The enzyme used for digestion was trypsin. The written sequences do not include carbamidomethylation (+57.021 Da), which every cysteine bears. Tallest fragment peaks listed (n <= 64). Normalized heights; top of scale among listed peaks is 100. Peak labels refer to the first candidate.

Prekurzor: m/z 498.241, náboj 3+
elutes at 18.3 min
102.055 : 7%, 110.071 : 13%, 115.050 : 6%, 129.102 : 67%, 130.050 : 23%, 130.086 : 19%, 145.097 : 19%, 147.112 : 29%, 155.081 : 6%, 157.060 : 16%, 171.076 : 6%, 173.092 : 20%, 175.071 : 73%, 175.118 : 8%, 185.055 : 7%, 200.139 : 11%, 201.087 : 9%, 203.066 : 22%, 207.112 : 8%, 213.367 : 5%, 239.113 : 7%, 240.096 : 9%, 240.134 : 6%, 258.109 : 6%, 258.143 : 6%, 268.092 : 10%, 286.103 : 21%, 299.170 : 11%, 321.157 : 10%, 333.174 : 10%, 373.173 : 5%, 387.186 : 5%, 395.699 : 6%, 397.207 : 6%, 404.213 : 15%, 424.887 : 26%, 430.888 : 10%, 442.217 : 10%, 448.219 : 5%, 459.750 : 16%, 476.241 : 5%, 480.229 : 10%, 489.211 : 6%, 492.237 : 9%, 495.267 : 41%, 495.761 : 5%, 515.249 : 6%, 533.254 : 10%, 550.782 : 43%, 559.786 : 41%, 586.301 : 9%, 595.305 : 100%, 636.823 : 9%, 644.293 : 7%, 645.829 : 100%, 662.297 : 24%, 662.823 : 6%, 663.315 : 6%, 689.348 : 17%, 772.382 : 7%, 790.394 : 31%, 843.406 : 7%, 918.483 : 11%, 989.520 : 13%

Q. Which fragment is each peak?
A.
147.112  y(1) +K
333.174  y(3) +GE
404.213  y(4) +A
533.254  y(5) +E
662.297  y(6) +E
790.394  y(7) +K
395.699  y(7)^2+
918.483  y(8) +K
459.750  y(8)^2+
989.520  y(9) +A
495.267  y(9)^2+
559.786  y(10)^2+ +E
595.305  y(11)^2+ +A
397.207  y(11)^3+
645.829  y(12)^2+ +T
430.888  y(12)^3+
689.348  y(13)^2+ +S
203.066  b(2) +DS
129.102  y(1)-18
130.086  y(1)-17
258.143  y(2)-18
387.186  y(4)-17
515.249  y(5)-18
644.293  y(6)-18
772.382  y(7)-18
550.782  y(10)-18^2+
586.301  y(11)-18^2+
636.823  y(12)-18^2+
185.055  b(2)-18
286.103  b(3)-18
175.071  a(2)
492.237  prec-18^3+
145.097  int(TA-28)
155.081  int(TA-18)
173.092  int(TA)
200.139  int(AK)
201.087  int(AE)
240.096  int(EAG-18)
258.109  int(EAG)
373.173  int(TAEA)
102.055  immonium E

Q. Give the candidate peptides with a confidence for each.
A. DSTAEAKKEEAGEK [0.99]